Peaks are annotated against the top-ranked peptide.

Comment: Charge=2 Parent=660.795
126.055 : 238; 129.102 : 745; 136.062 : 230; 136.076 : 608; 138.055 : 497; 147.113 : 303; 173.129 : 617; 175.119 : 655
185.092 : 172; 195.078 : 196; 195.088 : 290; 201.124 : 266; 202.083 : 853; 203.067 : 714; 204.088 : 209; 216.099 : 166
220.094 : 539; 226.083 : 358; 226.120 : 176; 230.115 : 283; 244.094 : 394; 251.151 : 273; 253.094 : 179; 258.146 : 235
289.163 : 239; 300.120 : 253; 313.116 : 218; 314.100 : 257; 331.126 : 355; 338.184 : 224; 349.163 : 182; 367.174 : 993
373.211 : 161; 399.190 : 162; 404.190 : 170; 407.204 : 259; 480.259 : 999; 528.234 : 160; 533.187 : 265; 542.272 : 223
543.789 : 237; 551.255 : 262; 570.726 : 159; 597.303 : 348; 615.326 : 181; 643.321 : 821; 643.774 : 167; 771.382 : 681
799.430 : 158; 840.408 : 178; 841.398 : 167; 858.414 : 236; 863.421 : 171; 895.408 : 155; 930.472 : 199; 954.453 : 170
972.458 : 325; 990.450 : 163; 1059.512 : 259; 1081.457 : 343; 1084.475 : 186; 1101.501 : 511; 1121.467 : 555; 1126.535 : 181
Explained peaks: 220.094 = y2, 230.115 = b2, 367.174 = b3, 480.259 = b4, 643.321 = b5, 771.382 = b6, 858.414 = b7, 972.458 = b8, 1101.501 = b9, 551.255 = b9++, 202.083 = y2-H2O, 203.067 = y2-NH3, 331.126 = y3-H2O, 533.187 = y5-NH3, 349.163 = b3-H2O, 840.408 = b7-H2O, 954.453 = b8-H2O, 1084.475 = b9-NH3, 615.326 = a5, 216.099 = internal-QS, 226.083 = internal-NE-H2O, 244.094 = internal-NE, 251.151 = internal-HL, 542.272 = internal-QHLY, 136.076 = imm Y
Best match: TQHLYQSNENS
Conf.: 99%
Explained intensity: 51%; Bond coverage: 8 of 10; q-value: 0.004; Protein match: Histone-lysine N-methyltransferase SETD5 (SETD5, Q9C0A6); Position in protein: 805-815; Cleavage: one end was not made by the enzyme; Stretches of unproven order: T1-Q2, N10-S11

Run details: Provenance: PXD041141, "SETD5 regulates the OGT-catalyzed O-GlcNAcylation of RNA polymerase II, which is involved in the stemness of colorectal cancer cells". The sample is from Homo sapiens. The digesting enzyme was trypsin. Instrument = Orbitrap Fusion Lumos; fragmentation = HCD.